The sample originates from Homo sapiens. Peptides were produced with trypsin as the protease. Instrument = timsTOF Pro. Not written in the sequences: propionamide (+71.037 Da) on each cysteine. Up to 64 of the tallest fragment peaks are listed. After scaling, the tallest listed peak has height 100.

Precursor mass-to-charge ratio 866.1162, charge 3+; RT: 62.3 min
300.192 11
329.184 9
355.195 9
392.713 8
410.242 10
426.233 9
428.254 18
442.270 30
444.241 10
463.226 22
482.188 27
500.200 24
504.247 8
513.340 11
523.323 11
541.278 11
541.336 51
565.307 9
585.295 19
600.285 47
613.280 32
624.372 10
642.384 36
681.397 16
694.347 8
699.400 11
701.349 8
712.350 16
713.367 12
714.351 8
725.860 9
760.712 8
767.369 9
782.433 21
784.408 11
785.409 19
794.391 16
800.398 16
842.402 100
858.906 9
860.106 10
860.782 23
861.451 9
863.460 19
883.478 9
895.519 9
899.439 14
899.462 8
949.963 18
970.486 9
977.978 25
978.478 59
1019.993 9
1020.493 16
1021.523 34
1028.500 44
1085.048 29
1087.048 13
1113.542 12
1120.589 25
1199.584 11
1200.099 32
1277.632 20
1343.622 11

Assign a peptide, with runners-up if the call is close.
VVTQLTGTLPSGVTEDDVAIHSNSR (99%)

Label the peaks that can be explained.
{"842.40": "y(16)++", "541.34": "b(5)", "600.29": "y(5)", "1028.50": "y(20)++", "642.38": "b(6)", "613.28": "y(11)-NH3++", "442.27": "int. VTQL", "1085.05": "y(21)++", "977.98": "y(19)++", "463.23": "y(4)", "782.43": "b(8)-H2O", "428.25": "b(4)", "681.40": "b(7)-H2O", "1020.49": "y(20)-NH3++ isotope", "713.37": "y(6)", "1113.54": "y(10)", "1199.58": "y(23)++", "300.19": "b(3)", "513.34": "a(5)", "523.32": "b(5)-H2O", "699.40": "b(7)", "784.41": "y(7)", "1343.62": "y(12)", "624.37": "b(6)-H2O", "410.24": "b(4)-H2O", "860.11": "prec-H2O+++", "329.18": "int. VTQ", "1019.99": "y(20)-NH3++", "883.48": "y(8)", "767.37": "y(7)-NH3", "895.52": "b(9)-H2O", "392.71": "y(7)++"}

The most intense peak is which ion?
The ion observed at m/z 842.402 is y(16)++. It represents the last 16 residues (PSGVTEDDVAIHSNSR), charge 2+.

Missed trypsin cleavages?
None were missed.

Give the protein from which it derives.
BCAS3 microtubule associated cell migration factor (BCAS3, Q9H6U6), residues 286 to 310.